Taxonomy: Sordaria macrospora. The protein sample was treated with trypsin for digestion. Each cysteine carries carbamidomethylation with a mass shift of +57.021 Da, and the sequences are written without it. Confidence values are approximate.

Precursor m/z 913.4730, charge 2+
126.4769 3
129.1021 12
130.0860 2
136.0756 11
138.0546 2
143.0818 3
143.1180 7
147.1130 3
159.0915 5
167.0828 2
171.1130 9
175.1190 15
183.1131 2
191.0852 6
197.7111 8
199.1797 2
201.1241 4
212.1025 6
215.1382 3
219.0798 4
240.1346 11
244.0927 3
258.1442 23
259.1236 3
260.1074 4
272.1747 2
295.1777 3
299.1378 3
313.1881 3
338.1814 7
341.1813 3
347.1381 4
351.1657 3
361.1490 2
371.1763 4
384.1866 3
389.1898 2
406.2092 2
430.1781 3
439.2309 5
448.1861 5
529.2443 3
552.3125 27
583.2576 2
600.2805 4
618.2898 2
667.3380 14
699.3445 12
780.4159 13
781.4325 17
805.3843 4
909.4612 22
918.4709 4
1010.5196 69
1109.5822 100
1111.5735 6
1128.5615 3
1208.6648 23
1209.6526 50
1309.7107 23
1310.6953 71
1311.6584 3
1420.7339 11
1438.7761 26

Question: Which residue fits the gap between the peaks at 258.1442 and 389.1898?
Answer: A residue mass of 131.0405, that of methionine (M), matches the observed gap of 131.0456.

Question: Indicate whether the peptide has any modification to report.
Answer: No, none to report.

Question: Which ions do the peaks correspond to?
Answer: {"175.1190": "y1", "338.1814": "y2", "439.2309": "y3", "552.3125": "y4", "667.3380": "y5", "780.4159": "y6", "909.4612": "y7", "1010.5196": "y8", "1109.5822": "y9", "1208.6648": "y10", "1309.7107": "y11", "171.1130": "b2", "258.1442": "b3", "389.1898": "b4", "618.2898": "b6", "1420.7339": "y12-NH3", "240.1346": "b3-H2O", "371.1763": "b4-H2O", "600.2805": "b6-H2O", "699.3445": "b7-H2O", "143.1180": "a2", "183.1131": "internal LS-H2O", "191.0852": "internal SM-CO", "201.1241": "internal LS", "215.1382": "internal LT", "219.0798": "internal SM", "260.1074": "internal MQ", "347.1381": "internal SMQ", "448.1861": "internal SMQT", "136.0756": "immonium Y"}

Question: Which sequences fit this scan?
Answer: GLSMQTVVTELDLTYR
ID confidence: very strong, 99%
Could also be: none